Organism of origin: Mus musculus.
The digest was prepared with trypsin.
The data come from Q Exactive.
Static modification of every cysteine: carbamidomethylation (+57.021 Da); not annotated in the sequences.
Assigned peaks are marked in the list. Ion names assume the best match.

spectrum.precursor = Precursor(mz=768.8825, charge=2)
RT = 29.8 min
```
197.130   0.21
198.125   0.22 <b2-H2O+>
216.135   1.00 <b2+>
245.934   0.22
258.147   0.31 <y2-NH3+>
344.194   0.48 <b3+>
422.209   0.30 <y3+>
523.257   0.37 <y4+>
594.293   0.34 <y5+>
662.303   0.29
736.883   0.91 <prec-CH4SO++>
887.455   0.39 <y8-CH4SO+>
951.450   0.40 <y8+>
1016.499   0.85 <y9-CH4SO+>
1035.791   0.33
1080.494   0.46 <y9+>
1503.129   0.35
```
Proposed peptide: SKQLEDELATM[+15.9949]QK
Probability correct: 99%
Precursor error: +0.2 ppm
Matched intensity: 81%
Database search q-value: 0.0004
From protein: Tropomyosin alpha-3 chain (Tpm3, P21107)
Protein positions: 37-49
Organism: Mus musculus
Measured neutral mass: 1535.750 Da